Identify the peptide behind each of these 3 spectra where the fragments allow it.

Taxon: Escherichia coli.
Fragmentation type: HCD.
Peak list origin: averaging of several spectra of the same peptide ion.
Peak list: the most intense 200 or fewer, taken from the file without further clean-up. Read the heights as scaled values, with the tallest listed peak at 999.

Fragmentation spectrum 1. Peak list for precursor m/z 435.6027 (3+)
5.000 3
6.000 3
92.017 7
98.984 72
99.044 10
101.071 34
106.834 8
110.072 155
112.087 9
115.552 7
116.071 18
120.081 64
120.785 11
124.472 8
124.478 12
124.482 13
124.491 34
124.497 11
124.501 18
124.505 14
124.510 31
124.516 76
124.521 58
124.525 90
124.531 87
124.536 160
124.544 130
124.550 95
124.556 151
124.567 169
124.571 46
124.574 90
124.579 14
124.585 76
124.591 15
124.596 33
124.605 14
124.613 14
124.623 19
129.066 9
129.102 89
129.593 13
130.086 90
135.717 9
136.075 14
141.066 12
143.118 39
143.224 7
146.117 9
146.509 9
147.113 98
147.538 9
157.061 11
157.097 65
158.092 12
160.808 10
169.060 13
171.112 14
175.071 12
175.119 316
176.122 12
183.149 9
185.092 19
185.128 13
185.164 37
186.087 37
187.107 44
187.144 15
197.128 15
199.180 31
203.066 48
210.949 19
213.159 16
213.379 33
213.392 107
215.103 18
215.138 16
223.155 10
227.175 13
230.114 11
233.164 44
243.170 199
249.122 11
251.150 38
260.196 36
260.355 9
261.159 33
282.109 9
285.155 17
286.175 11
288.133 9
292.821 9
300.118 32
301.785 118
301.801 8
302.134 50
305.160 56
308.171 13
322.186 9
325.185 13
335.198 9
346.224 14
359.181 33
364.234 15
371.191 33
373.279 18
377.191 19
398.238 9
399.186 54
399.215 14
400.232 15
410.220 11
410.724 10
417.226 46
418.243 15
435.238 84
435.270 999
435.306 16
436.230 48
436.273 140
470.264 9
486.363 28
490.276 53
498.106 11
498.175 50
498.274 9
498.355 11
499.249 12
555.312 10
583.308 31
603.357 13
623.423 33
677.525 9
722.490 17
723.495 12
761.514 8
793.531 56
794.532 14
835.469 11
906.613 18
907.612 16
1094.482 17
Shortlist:
1. PSDVLAVHLLLK [99%]
Fragment annotation: 110.072 (Imm-H); 129.102 (y1-H2O); 130.086 (y1-NH3); 147.113 (y1); 157.097 (a2); 185.092 (b2); 187.144 (y3²⁺); 243.170 (y2-NH3); 260.196 (y2); 282.109 (b3-H2O); 300.118 (b3); 302.134 (internal SDV); 308.171 (internal AVH); 364.234 (internal HLL); 371.191 (a4); 373.279 (y3); 399.186 (b4); 410.220 (b8²⁺); 410.724 (b8²⁺ iso1); 486.363 (y4); 555.312 (a6); 583.308 (b6); 623.423 (y5); 722.490 (y6); 723.495 (y6 iso1); 793.531 (y7); 794.532 (y7 iso1); 906.613 (y8); 907.612 (y8 iso1)

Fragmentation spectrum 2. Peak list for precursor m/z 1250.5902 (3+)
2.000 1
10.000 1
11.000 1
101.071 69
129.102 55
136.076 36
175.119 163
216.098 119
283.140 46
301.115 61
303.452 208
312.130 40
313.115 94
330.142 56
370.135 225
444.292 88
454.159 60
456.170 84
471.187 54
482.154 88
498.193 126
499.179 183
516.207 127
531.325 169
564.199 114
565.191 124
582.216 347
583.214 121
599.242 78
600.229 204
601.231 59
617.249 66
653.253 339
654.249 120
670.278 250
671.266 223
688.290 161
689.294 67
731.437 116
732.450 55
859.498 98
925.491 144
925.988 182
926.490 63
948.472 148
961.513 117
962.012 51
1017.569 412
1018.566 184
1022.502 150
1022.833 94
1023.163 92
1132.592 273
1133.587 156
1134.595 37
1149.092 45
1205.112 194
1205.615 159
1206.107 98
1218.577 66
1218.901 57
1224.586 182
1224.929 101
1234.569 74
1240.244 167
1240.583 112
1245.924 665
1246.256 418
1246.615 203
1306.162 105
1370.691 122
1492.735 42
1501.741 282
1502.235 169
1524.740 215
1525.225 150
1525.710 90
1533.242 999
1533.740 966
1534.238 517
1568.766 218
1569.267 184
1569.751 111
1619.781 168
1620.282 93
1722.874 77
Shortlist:
1. QSNGETAPN[+0.9840]DESINN[+0.9840]M[+15.9949]LAKGTWQIDSAQSLSGLVR [30%]
2. QSNGETAPNDESIN[+0.9840]N[+0.9840]M[+15.9949]LAKGTWQIDSAQSLSGLVR [30%]
3. QSNGETAPN[+0.9840]DESIN[+0.9840]NM[+15.9949]LAKGTWQIDSAQSLSGLVR [25%]
Fragment annotation, taking the likeliest candidate: 101.071 (a1); 175.119 (y1); 216.098 (b2); 301.115 (internal NGE); 312.130 (b3-H2O); 313.115 (b3-NH3); 330.142 (b3); 370.135 (b4-NH3); 444.292 (y4); 498.193 (b5-H2O); 499.179 (b5-NH3); 516.207 (b5); 531.325 (y5); 599.242 (b6-H2O); 600.229 (b6-NH3); 601.231 (b6-NH3 iso1); 617.249 (b6); 670.278 (b7-H2O); 671.266 (b7-NH3); 688.290 (b7); 689.294 (b7 iso1); 731.437 (y7); 732.450 (y7 iso1); 859.498 (y8); 1017.569 (y10); 1018.566 (y10 iso1); 1132.592 (y11); 1133.587 (y11 iso1); 1134.595 (y11 iso2)

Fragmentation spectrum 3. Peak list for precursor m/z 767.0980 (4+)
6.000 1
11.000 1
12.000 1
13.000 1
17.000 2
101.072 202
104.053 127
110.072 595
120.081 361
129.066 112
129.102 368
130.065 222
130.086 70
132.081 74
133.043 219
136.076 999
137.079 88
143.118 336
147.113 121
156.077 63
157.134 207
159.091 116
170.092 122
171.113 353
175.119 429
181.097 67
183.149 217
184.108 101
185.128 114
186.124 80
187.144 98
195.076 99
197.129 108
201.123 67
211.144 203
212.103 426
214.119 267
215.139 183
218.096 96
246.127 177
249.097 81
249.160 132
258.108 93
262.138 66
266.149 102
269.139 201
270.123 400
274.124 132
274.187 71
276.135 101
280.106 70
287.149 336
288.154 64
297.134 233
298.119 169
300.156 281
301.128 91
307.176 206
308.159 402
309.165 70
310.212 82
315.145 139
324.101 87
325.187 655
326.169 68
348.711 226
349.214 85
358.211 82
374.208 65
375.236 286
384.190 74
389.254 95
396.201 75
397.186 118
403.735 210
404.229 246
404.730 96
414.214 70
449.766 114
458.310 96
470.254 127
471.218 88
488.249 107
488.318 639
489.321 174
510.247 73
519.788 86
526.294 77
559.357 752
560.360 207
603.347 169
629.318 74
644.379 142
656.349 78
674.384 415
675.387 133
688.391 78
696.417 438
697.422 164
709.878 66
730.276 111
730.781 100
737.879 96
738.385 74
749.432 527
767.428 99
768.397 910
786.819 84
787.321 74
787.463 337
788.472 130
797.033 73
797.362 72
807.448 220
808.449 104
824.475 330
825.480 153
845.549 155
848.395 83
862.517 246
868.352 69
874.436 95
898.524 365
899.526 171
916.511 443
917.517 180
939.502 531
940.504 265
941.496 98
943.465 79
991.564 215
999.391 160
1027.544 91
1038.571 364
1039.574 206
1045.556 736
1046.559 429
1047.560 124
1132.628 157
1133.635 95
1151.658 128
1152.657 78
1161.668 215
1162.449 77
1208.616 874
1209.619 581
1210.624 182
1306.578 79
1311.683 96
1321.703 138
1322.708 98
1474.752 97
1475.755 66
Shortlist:
1. QWVN[+0.9840]MQDDYHC[+57.0215]IYC[+57.0215]IVDQHAITVR [99%]
Fragment annotation: 101.072 (a1); 104.053 (Imm-M); 110.072 (Imm-H); 133.043 (Imm-C(cam)); 136.076 (Imm-Y); 137.079 (Imm-Y iso1); 159.091 (Imm-W); 175.119 (y1); 274.187 (y2); 287.149 (a2); 288.154 (a2 iso1); 297.134 (b2-H2O); 298.119 (b2-NH3); 315.145 (b2); 348.711 (y6²⁺); 349.214 (y6²⁺ iso1); 358.211 (y3-NH3); 375.236 (y3); 396.201 (b3-H2O); 397.186 (b3-NH3); 403.735 (y7-H2O²⁺); 404.229 (y7-NH3²⁺); 404.730 (y7-NH3²⁺ iso1); 414.214 (b3); 470.254 (y8²⁺); 488.318 (y4); 489.321 (y4 iso1); 519.788 (y9²⁺); 559.357 (y5); 560.360 (y5 iso1); 656.349 (y11²⁺); 696.417 (y6); 697.422 (y6 iso1); 737.879 (y12²⁺); 738.385 (y12²⁺ iso1); 807.448 (y7-NH3); 808.449 (y7-NH3 iso1); 824.475 (y7); 825.480 (y7 iso1); 874.436 (y14²⁺); 939.502 (y8); 940.504 (y8 iso1); 941.496 (y8 iso2); 1038.571 (y9); 1039.574 (y9 iso1); 1151.658 (y10); 1152.657 (y10 iso1); 1311.683 (y11); 1474.752 (y12); 1475.755 (y12 iso1)